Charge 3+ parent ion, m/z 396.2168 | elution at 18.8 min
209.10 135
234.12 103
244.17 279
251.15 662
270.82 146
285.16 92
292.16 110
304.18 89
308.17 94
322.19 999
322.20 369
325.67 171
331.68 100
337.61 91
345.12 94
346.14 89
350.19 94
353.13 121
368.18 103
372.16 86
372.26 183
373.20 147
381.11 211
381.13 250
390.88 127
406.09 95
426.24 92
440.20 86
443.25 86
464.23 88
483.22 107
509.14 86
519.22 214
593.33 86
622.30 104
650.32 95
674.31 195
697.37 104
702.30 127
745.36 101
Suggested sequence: LHALC(+57.02)GYKPK 0.90
PTMs: carbamidomethylation on C5 | Elemental formula: C54H87N15O13S | Error: -3.6 ppm | Bonds covered: 4 of 9 | Protein's organism: Caulobacter vibrioides
Fragment ions:
mz,ion
244.17,y2
251.15,b2
304.18,b3-H2O
322.19,b3
368.18,y6-NH3^2
372.26,y3

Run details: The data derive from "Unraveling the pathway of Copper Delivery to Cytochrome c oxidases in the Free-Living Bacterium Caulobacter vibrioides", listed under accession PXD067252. Sample source (organism): Caulobacter vibrioides NA1000. Sample conditions: strain: NA1000; material: whole cells. The sample was digested using trypsin. Run on timsTOF Pro.